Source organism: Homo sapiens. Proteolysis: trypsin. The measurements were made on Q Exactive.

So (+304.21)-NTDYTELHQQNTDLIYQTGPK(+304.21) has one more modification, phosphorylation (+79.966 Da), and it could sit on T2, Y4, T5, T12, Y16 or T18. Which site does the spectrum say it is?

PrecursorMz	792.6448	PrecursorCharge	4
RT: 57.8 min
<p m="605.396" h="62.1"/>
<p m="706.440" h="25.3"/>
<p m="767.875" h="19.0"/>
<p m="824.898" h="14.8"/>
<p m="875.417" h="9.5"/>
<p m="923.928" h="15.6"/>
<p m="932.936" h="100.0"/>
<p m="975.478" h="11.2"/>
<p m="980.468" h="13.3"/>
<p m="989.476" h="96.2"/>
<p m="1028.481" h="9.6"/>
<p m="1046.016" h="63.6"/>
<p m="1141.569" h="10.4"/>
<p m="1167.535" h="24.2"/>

What is seen for y4 at 706.440 and b16++ at 1167.535 fits Y16 and does not fit T18. The assignment to Y16 agrees with b13++ at 932.936, b14++ at 989.476 and b15++ at 1046.016, while the assignment to T12 does not. Supporting ion data: b13++ at 932.936, b14++ at 989.476 and b15++ at 1046.016. Fit: Y16, not T5. The modified residue is Y16: (+304.21)-NTDYTELHQQNTDLIY(+79.97)QTGPK(+304.21).

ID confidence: 0.99
Explained peaks:
m/z 605.396: y3
m/z 706.440: y4
m/z 1028.481: b6
m/z 1141.569: b7
m/z 767.875: b10++
m/z 824.898: b11++
m/z 875.417: b12++
m/z 932.936: b13++
m/z 989.476: b14++
m/z 1046.016: b15++
m/z 1167.535: b16++
m/z 923.928: b13-H2O++
m/z 980.468: b14-H2O++